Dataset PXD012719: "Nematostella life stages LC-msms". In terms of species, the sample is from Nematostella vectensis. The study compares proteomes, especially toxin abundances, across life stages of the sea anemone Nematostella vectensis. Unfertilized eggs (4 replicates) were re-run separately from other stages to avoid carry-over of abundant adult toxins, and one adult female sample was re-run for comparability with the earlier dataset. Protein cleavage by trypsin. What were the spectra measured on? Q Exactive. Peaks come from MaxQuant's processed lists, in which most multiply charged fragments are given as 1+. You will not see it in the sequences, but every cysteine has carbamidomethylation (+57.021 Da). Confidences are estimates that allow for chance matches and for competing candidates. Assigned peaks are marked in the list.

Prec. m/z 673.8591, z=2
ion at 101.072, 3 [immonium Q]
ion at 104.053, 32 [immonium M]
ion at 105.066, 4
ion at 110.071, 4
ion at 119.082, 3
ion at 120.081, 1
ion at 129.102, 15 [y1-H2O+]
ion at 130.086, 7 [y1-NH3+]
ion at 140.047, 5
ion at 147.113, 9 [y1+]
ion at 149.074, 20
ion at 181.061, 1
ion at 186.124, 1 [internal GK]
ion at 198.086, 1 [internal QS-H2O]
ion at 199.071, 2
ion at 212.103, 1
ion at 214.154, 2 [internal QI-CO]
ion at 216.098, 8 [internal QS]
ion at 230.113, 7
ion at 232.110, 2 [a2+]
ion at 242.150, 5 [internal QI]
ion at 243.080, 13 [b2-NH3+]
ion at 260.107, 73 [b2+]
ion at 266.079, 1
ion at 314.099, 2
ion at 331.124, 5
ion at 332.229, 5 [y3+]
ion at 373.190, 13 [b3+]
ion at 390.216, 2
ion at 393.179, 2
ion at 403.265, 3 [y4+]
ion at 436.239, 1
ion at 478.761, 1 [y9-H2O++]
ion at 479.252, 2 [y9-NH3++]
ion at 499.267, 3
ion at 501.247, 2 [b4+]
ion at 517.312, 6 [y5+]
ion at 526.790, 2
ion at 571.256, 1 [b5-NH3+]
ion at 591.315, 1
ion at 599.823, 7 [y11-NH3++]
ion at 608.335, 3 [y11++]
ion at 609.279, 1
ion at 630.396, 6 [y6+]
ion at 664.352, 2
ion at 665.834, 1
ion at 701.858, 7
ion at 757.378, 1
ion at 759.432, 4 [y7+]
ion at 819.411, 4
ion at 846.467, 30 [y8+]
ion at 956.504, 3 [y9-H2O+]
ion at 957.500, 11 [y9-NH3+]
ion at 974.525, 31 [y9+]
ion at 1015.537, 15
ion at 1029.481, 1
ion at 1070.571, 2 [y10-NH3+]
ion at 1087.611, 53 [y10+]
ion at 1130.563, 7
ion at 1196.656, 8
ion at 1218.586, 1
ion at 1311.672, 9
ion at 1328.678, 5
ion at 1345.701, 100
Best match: MQIQSEINAGKK
Certainty: almost certain, 99%
Elemental formula: C56H99N17O19S; Monoisotopic mass: 1345.7024 Da; Intensity explained: 61%; Cleavages seen: 10 of 11; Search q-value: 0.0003; From protein: Malate synthase (NEMVEDRAFT_v1g160432, A7RM90); Location: 50-61; Organism: Nematostella vectensis; Observed mass: 1345.704 Da; Order not fixed by the main ion series: G10-K11